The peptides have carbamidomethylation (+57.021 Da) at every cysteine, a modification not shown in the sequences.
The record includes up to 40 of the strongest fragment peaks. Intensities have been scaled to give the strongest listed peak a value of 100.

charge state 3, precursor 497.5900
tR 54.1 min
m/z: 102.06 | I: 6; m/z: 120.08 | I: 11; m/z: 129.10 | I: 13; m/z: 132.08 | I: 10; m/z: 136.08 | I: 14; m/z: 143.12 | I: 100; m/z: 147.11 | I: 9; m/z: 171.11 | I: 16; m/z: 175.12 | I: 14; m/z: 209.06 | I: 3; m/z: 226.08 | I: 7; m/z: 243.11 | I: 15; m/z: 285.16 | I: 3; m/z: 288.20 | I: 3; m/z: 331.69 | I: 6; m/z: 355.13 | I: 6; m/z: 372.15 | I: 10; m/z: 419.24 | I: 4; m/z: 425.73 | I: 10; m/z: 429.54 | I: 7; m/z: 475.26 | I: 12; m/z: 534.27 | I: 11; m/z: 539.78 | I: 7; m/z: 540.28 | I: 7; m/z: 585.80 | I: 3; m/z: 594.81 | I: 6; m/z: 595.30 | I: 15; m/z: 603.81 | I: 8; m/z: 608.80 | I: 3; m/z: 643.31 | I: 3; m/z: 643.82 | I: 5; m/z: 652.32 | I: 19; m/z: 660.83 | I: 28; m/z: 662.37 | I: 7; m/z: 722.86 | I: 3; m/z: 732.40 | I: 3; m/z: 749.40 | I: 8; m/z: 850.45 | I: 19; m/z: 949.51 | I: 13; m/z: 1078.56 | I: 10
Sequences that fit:
- GLNQEVTSKDMLR: strong
Elemental formula: C61H107N19O22S
Calculated monoisotopic mass: 1489.7559 Da
Mass error: -5.2 ppm
Explained intensity: 78%
Backbone bonds with an ion: 11 of 12
Organism: Homo sapiens
Observed mass: 1489.748 Da
Peak labels: {"143.12": "a2", "660.83": "y11^2", "850.45": "y7", "652.32": "y11-17^2", "171.11": "b2", "595.30": "y10-17^2", "243.11": "NQ internal", "175.12": "y1", "949.51": "y8", "475.26": "y8^2", "534.27": "y4", "425.73": "y7^2", "372.15": "NQE internal", "1078.56": "y9", "603.81": "y10^2", "749.40": "y6", "540.28": "y9^2+i", "539.78": "y9^2", "662.37": "y5", "594.81": "y10-18^2", "102.06": "Imm-E", "331.69": "y5^2", "419.24": "y3", "288.20": "y2", "285.16": "b3"}

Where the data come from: The sample was taken from Homo sapiens. The sample: strain: K562; material: cytoplasmic fraction; extract: total protein; method: nanoLC-MS/MS Q Exactive Plus, data-dependent. The peptides result from digestion with trypsin. The data were collected using HCD fragmentation.